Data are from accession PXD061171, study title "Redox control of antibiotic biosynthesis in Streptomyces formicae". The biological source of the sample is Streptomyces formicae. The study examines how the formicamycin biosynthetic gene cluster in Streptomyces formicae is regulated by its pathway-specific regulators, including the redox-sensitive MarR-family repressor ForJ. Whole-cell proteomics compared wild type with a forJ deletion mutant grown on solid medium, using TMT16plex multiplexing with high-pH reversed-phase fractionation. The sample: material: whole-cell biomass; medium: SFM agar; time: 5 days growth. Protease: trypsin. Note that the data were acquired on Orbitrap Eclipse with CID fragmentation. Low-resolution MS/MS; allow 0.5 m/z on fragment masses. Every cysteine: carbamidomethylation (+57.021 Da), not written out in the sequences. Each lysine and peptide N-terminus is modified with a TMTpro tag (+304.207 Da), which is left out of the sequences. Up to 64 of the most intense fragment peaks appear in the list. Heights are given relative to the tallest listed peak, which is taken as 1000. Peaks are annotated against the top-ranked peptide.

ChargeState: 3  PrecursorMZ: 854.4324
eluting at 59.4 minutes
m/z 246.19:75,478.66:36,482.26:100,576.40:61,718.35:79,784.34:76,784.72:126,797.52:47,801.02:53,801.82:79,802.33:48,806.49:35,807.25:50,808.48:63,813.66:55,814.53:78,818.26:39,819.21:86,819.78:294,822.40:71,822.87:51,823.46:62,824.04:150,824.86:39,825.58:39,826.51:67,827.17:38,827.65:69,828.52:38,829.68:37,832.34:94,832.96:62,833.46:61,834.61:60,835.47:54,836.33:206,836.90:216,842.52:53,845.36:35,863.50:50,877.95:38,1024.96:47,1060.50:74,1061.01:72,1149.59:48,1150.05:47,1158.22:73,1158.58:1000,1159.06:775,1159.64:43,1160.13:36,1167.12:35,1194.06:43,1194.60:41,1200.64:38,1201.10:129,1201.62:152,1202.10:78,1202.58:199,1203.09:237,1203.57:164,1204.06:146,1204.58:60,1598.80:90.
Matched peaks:
b19^2+: 1158.58
y7^2+: 482.26
b14: 1598.80
b5: 814.53
y2: 246.19
y6: 807.25
y19^2+: 1024.96
b20^2+: 1194.06
b15^2+: 877.95
ID: HAAETAAAAQGLSDRPWYDAR (confidence 0.90)
Elemental formula: C105[13C]7H170N32[15N]2O35 | Precursor error: +0.4 ppm | Share of listed intensity explained: 23% | Cleavages seen: 6 of 20 | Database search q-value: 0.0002 | Protein: Cys-tRNA(Pro) deacylase YbaK (KY5_1678, A0A291Q5B6) | Species: Streptomyces formicae | Order not fixed by the main ion series: H1-A2, A3-T5, A6-D14, P16-D19